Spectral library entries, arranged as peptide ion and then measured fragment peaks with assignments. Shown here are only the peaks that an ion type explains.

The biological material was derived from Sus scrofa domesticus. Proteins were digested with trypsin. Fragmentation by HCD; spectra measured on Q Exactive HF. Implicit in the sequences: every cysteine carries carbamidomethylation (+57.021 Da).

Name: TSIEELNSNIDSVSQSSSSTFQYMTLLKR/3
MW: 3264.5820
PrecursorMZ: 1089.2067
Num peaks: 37
243.134 38 internal IE
259.092 33 internal EE
284.161 76 b3-H2O
303.214 26 y2
372.178 47 internal IEE
413.207 23 b4-H2O
416.299 41 y3
431.214 39 b4
529.383 25 y4
542.243 41 b5-H2O
560.258 35 b5
630.430 49 y5
655.334 21 b6-H2O
761.471 52 y6
924.536 68 y7
932.469 41 y16 2+
1025.521 44 y18 2+
1052.595 54 y8
1083.031 46 y19 2+
1139.572 19 y20 2+
1196.600 25 y21 2+
1199.666 48 y9
1240.118 44 y22 2+
1288.628 30 y23-NH3 2+
1297.143 62 y23 2+
1300.709 37 y10
1353.681 44 y24 2+
1387.746 50 y11
1409.688 18 y25-NH3 2+
1418.202 24 y25 2+
1482.719 21 y26 2+
1561.806 63 y13
1648.842 87 y14
1776.898 32 y15
1863.932 100 y16
2050.039 21 y18
2165.062 22 y19
Estimated confidence: near certain, 99%

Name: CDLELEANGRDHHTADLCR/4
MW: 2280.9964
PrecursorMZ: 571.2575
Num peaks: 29
175.119 21 y1
215.139 62 internal LE-CO
243.134 44 internal LE
248.070 19 a2
275.125 15 internal HH
276.065 100 b2
389.148 32 b3
427.701 49 y7-H2O 2+
436.706 36 y7 2+
448.234 74 y3
496.231 25 y8-H2O 2+
505.236 35 y8 2+
545.248 18 y4-H2O
563.259 23 y4
588.946 24 y15 3+
632.291 18 y10-NH3 2+
634.298 68 y5
726.332 19 y12 2+
735.345 100 y6
752.845 21 y13-H2O 2+
753.344 23 y13-NH3 2+
761.851 51 y13 2+
817.368 24 y14-H2O 2+
826.371 53 y14 2+
872.402 18 y7
874.402 17 y15-NH3 2+
882.912 28 y15 2+
883.414 42 y15 2+ M+1
938.427 16 y16-H2O 2+
Estimated confidence: near certain, 99%

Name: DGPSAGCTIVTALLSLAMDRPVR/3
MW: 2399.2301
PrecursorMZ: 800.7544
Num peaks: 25
167.081 5 internal PS-H2O
175.119 6 y1
185.092 5 internal PS
252.098 4 b3-H2O
264.175 5 y4 2+
270.110 4 b3
339.131 10 b4-H2O
371.243 7 y3
410.168 14 b5-H2O
510.321 4 y4-NH3
527.342 22 y4
721.913 10 y13 2+
743.404 6 y21 3+
743.739 13 y21 3+ M+1
771.449 18 y14 2+
827.982 15 y15 2+
878.516 25 y16 2+
958.526 29 y17 2+
987.040 100 y18 2+
1022.559 32 y19 2+
1027.534 5 y9-NH3
1044.559 5 y9
1057.559 7 y20-NH3 2+
1066.076 27 y20 2+
1425.812 5 y13-NH3
Estimated confidence: near certain, 99%

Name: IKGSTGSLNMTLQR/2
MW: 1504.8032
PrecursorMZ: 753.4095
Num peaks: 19
175.119 24 y1
242.187 13 b2
299.208 7 b3
303.176 6 y2
517.308 11 y4
648.345 8 y5
687.858 8 y13-H2O 2+
688.350 6 y13-NH3 2+
696.866 56 y13 2+
744.405 5 p-H2O 2+
744.902 5 p-NH3 2+
762.395 12 y6
875.460 8 y7
962.502 12 y8
1019.534 28 y9
1120.584 20 y10
1207.612 17 y11
1247.594 9 y12-NH3
1264.630 100 y12
Estimated confidence: near certain, 99%

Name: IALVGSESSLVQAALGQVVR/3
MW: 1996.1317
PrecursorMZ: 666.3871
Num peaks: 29
157.134 13 a2
175.119 15 y1
185.129 30 b2
186.088 4 internal GQ
200.104 5 internal QA
228.134 10 internal VQ
257.161 4 y2-NH3
274.188 8 y2
285.157 5 internal GQV
298.213 29 b3
299.173 7 internal VQA
341.219 5 internal LVQ
369.286 7 a4
373.257 7 y3
397.282 9 b4
501.316 11 y4
541.312 5 y5-NH3
558.337 100 y5
670.377 6 b7
671.421 53 y6
742.458 60 y7
813.495 59 y8
826.433 15 b9-H2O
844.441 9 b9
924.528 11 y9-NH3
939.514 14 b10-H2O
941.553 54 y9
957.524 11 b10
1040.622 15 y10
Estimated confidence: near certain, 99%

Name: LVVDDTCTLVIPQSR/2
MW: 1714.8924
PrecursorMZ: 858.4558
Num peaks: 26
175.119 4 y1
185.165 24 a2
213.160 28 b2
215.103 2 internal VD
226.119 4 internal PQ
262.152 3 y2
330.130 4 internal VDD
332.110 4 internal DDT
431.178 4 internal VDDT
470.237 8 y4-NH3
474.238 2 internal CTLV
487.264 100 y4
600.348 34 y5
643.333 3 b6
699.416 22 y6
812.500 15 y7
886.398 3 b8-H2O
904.411 3 b8
913.547 16 y8
999.482 2 b9-H2O
1017.493 3 b9
1073.579 18 y9
1174.630 12 y10
1289.653 8 y11
1404.685 18 y12
1503.748 11 y13
Estimated confidence: near certain, 99%